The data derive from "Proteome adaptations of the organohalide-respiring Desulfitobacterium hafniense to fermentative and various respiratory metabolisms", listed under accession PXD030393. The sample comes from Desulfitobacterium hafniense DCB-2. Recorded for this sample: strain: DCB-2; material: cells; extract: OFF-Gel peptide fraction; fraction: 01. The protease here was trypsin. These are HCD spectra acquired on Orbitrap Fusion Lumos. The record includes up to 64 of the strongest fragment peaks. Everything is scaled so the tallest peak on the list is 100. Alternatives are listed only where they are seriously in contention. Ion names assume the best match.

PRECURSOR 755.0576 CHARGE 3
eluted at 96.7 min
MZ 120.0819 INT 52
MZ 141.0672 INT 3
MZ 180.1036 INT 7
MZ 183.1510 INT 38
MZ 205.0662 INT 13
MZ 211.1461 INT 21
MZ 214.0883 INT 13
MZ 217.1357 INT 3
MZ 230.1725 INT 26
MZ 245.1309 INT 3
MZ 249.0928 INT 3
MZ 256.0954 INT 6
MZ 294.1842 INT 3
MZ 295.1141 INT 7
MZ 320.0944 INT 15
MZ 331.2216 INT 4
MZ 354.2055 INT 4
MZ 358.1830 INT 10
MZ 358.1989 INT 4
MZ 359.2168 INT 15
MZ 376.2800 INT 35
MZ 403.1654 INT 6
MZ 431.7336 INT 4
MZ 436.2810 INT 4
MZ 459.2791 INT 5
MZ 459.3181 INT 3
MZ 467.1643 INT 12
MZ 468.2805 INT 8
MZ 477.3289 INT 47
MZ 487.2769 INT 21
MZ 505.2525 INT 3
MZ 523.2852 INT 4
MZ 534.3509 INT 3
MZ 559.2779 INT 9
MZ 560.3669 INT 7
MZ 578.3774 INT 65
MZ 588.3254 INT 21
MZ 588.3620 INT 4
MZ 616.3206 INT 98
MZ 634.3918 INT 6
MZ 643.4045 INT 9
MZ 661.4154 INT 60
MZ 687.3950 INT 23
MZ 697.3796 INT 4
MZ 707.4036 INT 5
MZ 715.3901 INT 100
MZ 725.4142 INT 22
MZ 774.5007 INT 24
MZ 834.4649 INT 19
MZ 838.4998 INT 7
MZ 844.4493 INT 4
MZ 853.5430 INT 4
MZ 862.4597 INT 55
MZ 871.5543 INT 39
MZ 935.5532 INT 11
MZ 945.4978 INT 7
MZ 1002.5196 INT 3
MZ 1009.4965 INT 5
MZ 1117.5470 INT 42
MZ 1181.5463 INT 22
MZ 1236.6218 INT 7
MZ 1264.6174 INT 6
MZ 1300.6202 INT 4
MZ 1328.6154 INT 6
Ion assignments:
ion	m/z
y1 +K[TMT6plex]	376.2800
y2 +T	477.3289
y3 +T	578.3774
y4 +M[Oxidation]	725.4142
y5 +L	838.4998
y6 +P	935.5532
y6^2+	468.2805
b1 +[TMT6plex]-E	359.2168
b2 +Q	487.2769
b3 +E	616.3206
b4 +V	715.3901
b5 +F	862.4597
b6 +M[Oxidation]	1009.4965
b8 +GD	1181.5463
b9 +F	1328.6154
y2-H2O	459.3181
y3-H2O	560.3669
y4-CH4SO	661.4154
y4-H2O	707.4036
y4-H2O^2+	354.2055
y5-CH4SO	774.5007
y6-CH4SO	871.5543
y6-CH4SO^2+	436.2810
b4-H2O	697.3796
b5-H2O	844.4493
b6-CH4SO	945.4978
b7-CH4SO	1002.5196
b8-CH4SO	1117.5470
b9-CH4SO	1264.6174
a1	331.2216
a2	459.2791
a3	588.3254
a4	687.3950
a5	834.4649
a9	1300.6202
PL-CO internal	183.1510
M[Oxidation]G internal	205.0662
PL internal	211.1461
FP-CO internal	217.1357
FP internal	245.1309
M[Oxidation]T internal	249.0928
FM[Oxidation] internal	295.1141
M[Oxidation]GD internal	320.0944
PLM[Oxidation] internal	358.1830
FM[Oxidation]GD internal	467.1643
FPLM[Oxidation] internal	505.2525
immonium F	120.0819
intact tag	230.1725
Peptide call: [TMT6plex]-EQEVFM[Oxidation]GDFPLM[Oxidation]TTK[TMT6plex]
How sure: secure
Modified residues: a TMT 6/10/11-plex tag on the N-terminus, oxidation on M6, oxidation on M12 and a TMT 6/10/11-plex tag on K15
Precursor error: +8.5 ppm
Cleavages seen: 13 of 14
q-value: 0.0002
Protein: DNA-directed RNA polymerase subunit beta (rpoB, B8G1V8)
Residues: 106-120
Species: Desulfitobacterium hafniense
Order not shown by the fragments: G7-D8